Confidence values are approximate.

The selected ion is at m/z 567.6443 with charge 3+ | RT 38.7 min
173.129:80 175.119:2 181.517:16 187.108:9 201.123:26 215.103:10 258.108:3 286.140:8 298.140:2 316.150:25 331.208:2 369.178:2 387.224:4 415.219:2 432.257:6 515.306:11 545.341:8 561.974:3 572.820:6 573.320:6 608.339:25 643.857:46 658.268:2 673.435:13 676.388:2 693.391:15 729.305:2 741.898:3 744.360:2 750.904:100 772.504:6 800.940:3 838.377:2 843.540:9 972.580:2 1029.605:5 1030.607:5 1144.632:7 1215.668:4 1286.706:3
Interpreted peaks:
  175.119 y(1) +R
  331.208 y(3) +VG
  432.257 y(4) +T
  545.341 y(5) +L
  673.435 y(6) +K
  772.504 y(7) +V
  843.540 y(8) +A
  972.580 y(9) +E
  1029.605 y(10) +G
  515.306 y(10)^2+
  1144.632 y(11) +D
  572.820 y(11)^2+
  1215.668 y(12) +A
  608.339 y(12)^2+
  1286.706 y(13) +A
  643.857 y(13)^2+
  693.391 y(14)^2+ +V
  750.904 y(15)^2+ +D
  201.123 b(2) +TV
  316.150 b(3) +D
  415.219 b(4) +V
  741.898 y(15)-H2O^2+
  298.140 b(3)-H2O
  173.129 a(2)
  387.224 a(4)
  561.974 precursor-NH3^3+
  187.108 int VD-CO
  215.103 int VD
  258.108 int AAD
  286.140 int DVA
  573.320 y(11)^2+ isotope
  1030.607 y(10) isotope
What it could be:
1. TVDVAADGEAVKLTVGR	near certain, 99%
Explained intensity: 94%
Bonds covered: 14 of 16
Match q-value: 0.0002
Measured neutral mass: 1699.911 Da
Order not shown by the fragments: T1-V2, V15-G16

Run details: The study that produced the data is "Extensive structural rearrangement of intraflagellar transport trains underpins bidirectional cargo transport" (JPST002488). Sample from Chlamydomonas reinhardtii. The sample: strain: CC-4422 (dhc1b-3, mt+); genotype: dhc1b-3 temperature-sensitive dynein-2 heavy chain mutant; material: cilia; treatment: 34 °C for 10 hours, in situ DSSO cross-linking; medium: Tris-acetate-phosphate (TAP); extract: DSSO cross-linked peptides, size exclusion chromatography fraction; fraction: SEC C4. Enzymatic digestion was performed using trypsin. The mass spectrometer used for acquisition was Orbitrap Eclipse.